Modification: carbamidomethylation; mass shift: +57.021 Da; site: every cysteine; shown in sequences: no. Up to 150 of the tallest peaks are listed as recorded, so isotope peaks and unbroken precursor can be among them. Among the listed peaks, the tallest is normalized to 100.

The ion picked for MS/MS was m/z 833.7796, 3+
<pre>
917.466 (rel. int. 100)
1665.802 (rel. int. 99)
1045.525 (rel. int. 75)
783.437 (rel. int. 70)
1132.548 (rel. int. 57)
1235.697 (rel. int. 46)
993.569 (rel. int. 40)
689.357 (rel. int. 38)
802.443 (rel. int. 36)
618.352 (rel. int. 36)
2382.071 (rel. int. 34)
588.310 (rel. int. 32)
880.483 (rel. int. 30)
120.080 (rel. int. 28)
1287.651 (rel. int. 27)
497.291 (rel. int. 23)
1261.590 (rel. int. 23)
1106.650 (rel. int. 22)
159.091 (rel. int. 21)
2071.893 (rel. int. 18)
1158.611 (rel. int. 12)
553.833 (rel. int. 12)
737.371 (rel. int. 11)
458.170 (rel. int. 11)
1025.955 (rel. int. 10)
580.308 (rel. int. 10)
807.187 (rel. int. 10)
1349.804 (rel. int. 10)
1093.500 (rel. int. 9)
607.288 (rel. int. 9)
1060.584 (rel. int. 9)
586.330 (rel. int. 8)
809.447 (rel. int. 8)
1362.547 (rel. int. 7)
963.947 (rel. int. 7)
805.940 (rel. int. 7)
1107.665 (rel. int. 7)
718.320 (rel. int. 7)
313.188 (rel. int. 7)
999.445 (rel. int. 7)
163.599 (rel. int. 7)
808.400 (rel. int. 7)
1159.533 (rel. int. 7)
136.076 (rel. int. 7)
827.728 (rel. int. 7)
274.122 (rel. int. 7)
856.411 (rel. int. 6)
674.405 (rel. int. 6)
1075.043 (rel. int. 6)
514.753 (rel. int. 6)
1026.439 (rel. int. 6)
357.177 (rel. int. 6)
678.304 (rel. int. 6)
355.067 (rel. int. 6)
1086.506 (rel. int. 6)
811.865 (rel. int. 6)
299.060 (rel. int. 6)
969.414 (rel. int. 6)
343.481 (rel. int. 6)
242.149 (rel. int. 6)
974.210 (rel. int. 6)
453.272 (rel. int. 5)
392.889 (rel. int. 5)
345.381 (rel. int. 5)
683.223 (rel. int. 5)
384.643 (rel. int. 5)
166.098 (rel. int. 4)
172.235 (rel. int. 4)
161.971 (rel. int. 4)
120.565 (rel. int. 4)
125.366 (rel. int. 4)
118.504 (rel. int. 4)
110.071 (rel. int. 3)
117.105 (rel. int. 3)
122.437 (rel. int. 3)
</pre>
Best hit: AVFSRRYLLQNTALEVFMANR
Confidence: possible, 60%
Next best: n/a
Neutral mass: 2498.317 Da
Fragment matches:
  737.37 y6
  880.48 b7
  993.57 b8
  497.29 b8^2
  1106.65 b9
  553.83 b9^2
  120.08 imm. F
  136.08 imm. Y

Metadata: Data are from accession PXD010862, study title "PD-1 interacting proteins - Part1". Sample source (organism): Mus musculus. Sample conditions: material: CD4+ effector T cells; extract: Strep-Tactin affinity purification of PD-1 complexes. For digestion, trypsin was used. The peptides were measured on Orbitrap Fusion Lumos. Peaks come from MaxQuant's processed lists, in which most multiply charged fragments are given as 1+.